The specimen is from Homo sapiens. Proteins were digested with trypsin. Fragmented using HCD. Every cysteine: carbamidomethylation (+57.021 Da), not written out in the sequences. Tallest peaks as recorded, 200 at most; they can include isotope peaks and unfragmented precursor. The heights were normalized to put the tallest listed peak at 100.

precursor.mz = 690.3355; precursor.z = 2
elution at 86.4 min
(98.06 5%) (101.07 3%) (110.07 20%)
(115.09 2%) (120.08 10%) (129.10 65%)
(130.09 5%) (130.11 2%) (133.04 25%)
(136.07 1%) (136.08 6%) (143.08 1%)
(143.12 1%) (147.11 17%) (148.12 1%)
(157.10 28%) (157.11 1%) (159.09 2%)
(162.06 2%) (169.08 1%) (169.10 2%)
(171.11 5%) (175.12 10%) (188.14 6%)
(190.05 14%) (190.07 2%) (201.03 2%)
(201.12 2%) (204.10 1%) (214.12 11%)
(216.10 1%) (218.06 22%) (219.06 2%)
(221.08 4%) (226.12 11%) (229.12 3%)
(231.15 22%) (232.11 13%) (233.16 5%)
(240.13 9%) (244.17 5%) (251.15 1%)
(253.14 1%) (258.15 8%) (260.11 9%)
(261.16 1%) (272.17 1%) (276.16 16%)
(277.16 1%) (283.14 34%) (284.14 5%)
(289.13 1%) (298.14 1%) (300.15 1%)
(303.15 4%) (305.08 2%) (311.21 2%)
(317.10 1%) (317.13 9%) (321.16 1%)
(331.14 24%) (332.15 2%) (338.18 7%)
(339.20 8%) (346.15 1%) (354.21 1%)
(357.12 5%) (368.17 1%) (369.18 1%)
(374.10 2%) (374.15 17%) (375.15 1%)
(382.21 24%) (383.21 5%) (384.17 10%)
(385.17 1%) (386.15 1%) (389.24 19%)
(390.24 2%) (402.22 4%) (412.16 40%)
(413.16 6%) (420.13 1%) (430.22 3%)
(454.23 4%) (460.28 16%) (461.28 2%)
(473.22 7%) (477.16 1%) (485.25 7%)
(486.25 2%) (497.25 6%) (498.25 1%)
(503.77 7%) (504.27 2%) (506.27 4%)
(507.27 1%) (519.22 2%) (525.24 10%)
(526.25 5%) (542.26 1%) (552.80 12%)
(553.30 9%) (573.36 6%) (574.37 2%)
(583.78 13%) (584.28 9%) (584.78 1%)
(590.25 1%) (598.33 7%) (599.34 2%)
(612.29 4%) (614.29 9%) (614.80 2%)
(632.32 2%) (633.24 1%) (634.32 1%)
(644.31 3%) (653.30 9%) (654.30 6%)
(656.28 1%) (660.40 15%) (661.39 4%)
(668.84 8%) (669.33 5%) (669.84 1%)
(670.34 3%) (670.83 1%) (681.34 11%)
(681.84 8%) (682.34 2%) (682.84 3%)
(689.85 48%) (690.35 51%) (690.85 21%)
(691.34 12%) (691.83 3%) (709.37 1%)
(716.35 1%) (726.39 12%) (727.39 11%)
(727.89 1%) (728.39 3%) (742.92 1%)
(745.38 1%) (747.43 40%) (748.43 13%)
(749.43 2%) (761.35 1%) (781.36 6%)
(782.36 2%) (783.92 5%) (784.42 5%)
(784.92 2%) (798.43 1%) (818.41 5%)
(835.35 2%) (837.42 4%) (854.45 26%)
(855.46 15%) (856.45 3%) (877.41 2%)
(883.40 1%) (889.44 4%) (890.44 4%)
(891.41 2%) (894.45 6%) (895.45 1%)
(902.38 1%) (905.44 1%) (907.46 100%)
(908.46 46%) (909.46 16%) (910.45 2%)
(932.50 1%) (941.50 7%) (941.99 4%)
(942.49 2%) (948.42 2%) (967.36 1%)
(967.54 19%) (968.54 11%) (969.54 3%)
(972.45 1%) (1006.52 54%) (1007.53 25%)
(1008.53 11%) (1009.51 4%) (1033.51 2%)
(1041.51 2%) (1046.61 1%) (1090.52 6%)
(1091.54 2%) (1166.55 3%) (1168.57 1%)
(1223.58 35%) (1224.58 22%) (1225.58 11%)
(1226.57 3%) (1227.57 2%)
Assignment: (+43.01)-LGCVCSSLALEK - secure, 99%
Calculated mass: 1378.6585 Da
Intensity explained: 49%
From protein: MAX gene-associated protein (MGA, Q8IWI9)
Position in protein: 1054-1065
Order taken from the database: none
Annotation: 129.10: a1+; 130.09: y1-NH3+; 130.11: a1+ iso1; 133.04: immonium C(cam); 147.11: y1+; 148.12: y1+ iso1; 157.10: b1+; 201.12: int SL; 214.12: b2+; 218.06: int GC; 219.06: int GC iso1; 232.11: int CV-CO; 258.15: y2-H2O+; 260.11: int CV; 276.16: y2+; 277.16: y2+ iso1; 317.13: int GCV; 374.15: b3+; 375.15: b3+ iso1; 389.24: y3+; 390.24: y3+ iso1; 420.13: int CVC; 454.23: y8++; 460.28: y4+; 461.28: y4+ iso1; 473.22: b4+; 477.16: int GCVC; 503.77: y9++; 504.27: y9++ iso1; 573.36: y5+; 574.37: y5+ iso1; 583.78: y10++; 584.28: y10++ iso1; 584.78: y10++ iso2; 612.29: y11++; 660.40: y6+; 661.39: y6+ iso1; 681.34: prec-H2O++; 681.84: prec-H2O++ iso1; 682.34: prec-H2O++ iso2; 747.43: y7+; 748.43: y7+ iso1; 749.43: y7+ iso2; 889.44: y8-H2O+; 890.44: y8-H2O+ iso1; 902.38: b8-H2O+; 907.46: y8+; 908.46: y8+ iso1; 909.46: y8+ iso2; 1006.52: y9+; 1007.53: y9+ iso1; 1008.53: y9+ iso2; 1166.55: y10+; 1223.58: y11+; 1224.58: y11+ iso1; 1225.58: y11+ iso2; 1226.57: y11+ iso3